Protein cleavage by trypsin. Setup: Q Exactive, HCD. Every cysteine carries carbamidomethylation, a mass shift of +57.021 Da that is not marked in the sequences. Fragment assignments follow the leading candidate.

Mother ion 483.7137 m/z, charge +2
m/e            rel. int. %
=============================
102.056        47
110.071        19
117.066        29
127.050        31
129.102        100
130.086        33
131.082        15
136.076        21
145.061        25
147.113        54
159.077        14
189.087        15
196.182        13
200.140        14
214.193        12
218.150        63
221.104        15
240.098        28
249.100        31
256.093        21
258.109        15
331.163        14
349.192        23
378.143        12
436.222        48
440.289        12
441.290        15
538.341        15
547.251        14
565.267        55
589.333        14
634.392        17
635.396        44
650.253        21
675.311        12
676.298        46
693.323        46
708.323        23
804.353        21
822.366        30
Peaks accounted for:
- y1-H2O+, 129.102
- y2+, 218.150
- y5+, 565.267
- y1+, 147.113
- y4+, 436.222
- immonium E, 102.056
- y6-NH3+, 676.298
- y6+, 693.323
- y1-NH3+, 130.086
- b2-H2O+, 127.050
- y7+, 822.366
- a2+, 117.066
- EQ-H2O internal, 240.098
- b2+, 145.061
- y3+, 349.192
- y7-H2O+, 804.353
- b3-H2O+, 256.093
- EQ internal, 258.109
- y5-H2O+, 547.251
- y2-H2O+, 200.140
- y6-H2O+, 675.311
Likeliest peptide: GSEQESMAK [confident]
Mods: none
Elemental formula: C37H63N11O17S
Precursor error: +0.5 ppm
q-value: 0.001
Precursor neutral mass: 965.413 Da
Stretches of unproven order: G1-S2